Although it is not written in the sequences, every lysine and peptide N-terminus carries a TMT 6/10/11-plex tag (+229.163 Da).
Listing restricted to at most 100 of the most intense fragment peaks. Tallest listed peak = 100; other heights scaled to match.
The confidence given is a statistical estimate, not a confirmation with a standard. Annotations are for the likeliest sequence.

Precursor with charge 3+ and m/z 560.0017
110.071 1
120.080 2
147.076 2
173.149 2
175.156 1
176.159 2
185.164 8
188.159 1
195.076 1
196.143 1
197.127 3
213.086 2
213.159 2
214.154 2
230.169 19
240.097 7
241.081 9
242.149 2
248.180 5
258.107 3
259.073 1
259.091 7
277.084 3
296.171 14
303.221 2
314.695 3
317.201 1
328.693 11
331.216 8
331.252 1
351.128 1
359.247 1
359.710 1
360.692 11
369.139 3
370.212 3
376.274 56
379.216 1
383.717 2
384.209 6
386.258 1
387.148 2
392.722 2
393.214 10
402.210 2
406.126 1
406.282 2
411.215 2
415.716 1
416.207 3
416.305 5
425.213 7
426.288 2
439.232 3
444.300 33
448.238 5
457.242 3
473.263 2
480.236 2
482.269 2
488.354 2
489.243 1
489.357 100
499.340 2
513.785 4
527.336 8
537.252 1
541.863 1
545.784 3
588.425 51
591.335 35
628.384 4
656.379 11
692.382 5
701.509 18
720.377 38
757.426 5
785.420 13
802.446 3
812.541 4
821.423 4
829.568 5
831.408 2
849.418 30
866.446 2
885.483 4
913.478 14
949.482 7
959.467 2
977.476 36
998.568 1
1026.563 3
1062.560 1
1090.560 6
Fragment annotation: y1+ at 376.274 | y2+ at 489.357 | y3+ at 588.425 | y4+ at 701.509 | y5+ at 829.568 | b1+ at 331.216 | b2+ at 444.300 | b3+ at 591.335 | b4+ at 720.377 | b5+ at 849.418 | b6+ at 977.476 | b7+ at 1090.560 | y1-NH3+ at 359.247 | y5-NH3+ at 812.541 | b2-H2O+ at 426.288 | b3-CH4SO+ at 527.336 | b4-CH4SO+ at 656.379 | b5-CH4SO+ at 785.420 | b5-H2O+ at 831.408 | b6-CH4SO+ at 913.478 | b6-H2O+ at 959.467 | b7-CH4SO+ at 1026.563 | a1+ at 303.221 | a2+ at 416.305 | a4+ at 692.382 | a5+ at 821.423 | a6+ at 949.482 | a7+ at 1062.560 | internal LV-CO at 185.164 | internal LV at 213.159 | internal QL-CO at 214.154 | internal EQ-H2O at 240.097 | internal EE-H2O at 241.081 | internal QL at 242.149 | internal EQ at 258.107 | internal M(ox)E-H2O at 259.073 | internal EE at 259.091 | internal M(ox)E at 277.084 | internal EEQ-H2O at 369.139 | internal EEQ at 387.148 | internal M(ox)EE at 406.126 | tag ion at 230.169
Best candidate: TIM(ox)EEQLVLK
Assignment confidence: almost certain
Elemental formula: C69[13C]8H134N14[15N]2O22S
Calculated mass: 1676.9788 Da
Matched intensity: 78%
Bonds covered: 9 of 9
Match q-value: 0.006
Source protein: Complex I assembly factor ACAD9, mitochondrial (ACAD9, Q9H845)
Protein positions: 522-531
Neutral mass: 1676.983 Da

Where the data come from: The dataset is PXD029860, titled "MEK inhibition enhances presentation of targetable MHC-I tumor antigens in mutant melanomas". Sampled organism(s): Homo sapiens. The study asks how MEK inhibition changes the repertoire of MHC-I-presented peptides in NRAS or BRAF mutant melanoma cell lines. Quantitative immunopeptidomics, with ubiquitination and protein expression profiling, compared MEK inhibitor-treated cells with controls to find upregulated tumor antigens that can then be targeted with pMHC-specific T cell engagers and antibody drug conjugates. Proteolysis: trypsin. The mass spectrometer used was Orbitrap Exploris 480, with HCD as the fragmentation method.